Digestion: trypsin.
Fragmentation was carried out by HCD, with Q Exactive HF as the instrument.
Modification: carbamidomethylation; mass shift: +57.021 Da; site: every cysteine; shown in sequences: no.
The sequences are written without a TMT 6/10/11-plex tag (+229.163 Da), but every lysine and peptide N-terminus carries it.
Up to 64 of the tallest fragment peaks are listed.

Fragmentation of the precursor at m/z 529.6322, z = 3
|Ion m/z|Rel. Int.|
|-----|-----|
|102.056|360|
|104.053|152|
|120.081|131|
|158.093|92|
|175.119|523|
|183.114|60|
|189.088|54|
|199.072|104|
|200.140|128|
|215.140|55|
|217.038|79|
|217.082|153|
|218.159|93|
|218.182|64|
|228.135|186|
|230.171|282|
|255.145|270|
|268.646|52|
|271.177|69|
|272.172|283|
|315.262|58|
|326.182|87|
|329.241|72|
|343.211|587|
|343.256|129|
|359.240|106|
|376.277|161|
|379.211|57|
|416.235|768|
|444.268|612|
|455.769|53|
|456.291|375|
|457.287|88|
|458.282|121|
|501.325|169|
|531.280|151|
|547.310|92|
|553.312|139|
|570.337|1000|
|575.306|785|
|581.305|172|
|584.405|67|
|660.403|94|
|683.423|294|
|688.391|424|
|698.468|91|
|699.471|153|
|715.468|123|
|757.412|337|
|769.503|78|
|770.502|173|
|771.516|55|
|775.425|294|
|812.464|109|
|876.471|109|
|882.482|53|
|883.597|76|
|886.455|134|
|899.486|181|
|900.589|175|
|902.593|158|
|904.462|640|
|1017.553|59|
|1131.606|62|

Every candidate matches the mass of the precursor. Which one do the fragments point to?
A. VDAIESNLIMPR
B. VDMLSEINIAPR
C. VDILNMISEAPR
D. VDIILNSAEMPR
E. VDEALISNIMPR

B fits best.

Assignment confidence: 99%
Peak annotations:
ion	m/z
y5	570.337
b3	575.306
b6	904.462
b2	444.268
y3	343.211
y1	175.119
b4	688.391
y4	456.291
imm(E)	102.056
b5-H2O	757.412
b5	775.425
y6	683.423
y2	272.172
intact tag	230.171
y2-NH3	255.145
int IN	228.135
y8	899.486
int SE	217.082
imm(M)	104.053
y5-NH3	553.312
b6-H2O	886.455
int IN-CO	200.140
a6	876.471
y7	812.464
int SE-H2O	199.072
a3	547.310
y1-NH3	158.093
y3-NH3	326.182
b1	329.241
b8	1131.606
b7	1017.553
int SE-CO	189.088
y8-NH3	882.482